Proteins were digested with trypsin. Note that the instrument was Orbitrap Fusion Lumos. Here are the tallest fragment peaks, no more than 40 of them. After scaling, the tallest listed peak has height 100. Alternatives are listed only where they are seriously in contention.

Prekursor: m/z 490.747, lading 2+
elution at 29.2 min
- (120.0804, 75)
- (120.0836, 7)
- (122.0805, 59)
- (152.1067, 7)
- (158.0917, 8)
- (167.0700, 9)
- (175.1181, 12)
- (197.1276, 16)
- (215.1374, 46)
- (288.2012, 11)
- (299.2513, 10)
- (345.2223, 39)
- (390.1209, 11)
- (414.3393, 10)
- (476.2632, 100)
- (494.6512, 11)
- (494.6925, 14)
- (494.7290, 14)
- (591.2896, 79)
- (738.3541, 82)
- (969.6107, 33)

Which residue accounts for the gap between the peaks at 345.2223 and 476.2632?
That is a gap of 131.0409, so it matches methionine (M) (residue mass 131.0405).

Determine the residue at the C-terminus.
R (arginine).

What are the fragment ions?
120.0804 (Imm-F) | 158.0917 (y1-NH3) | 175.1181 (y1) | 215.1374 (a2) | 288.2012 (y2) | 345.2223 (y3) | 476.2632 (y4) | 591.2896 (y5) | 738.3541 (y6)

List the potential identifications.
ELFDMGIR
Match probability: 99%

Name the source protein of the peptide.
Developmentally regulated GTP-binding protein 1 (SS50377_10907, V6LW05), residues 162 to 169.

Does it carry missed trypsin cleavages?
No, none.

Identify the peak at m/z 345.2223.
The ion y3 gives the peak at m/z 345.2223; it corresponds to the last 3 residues (GIR), charge 1+.

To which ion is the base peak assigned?
m/z 476.2632 is y4: the last 4 residues (MGIR), charge 1+.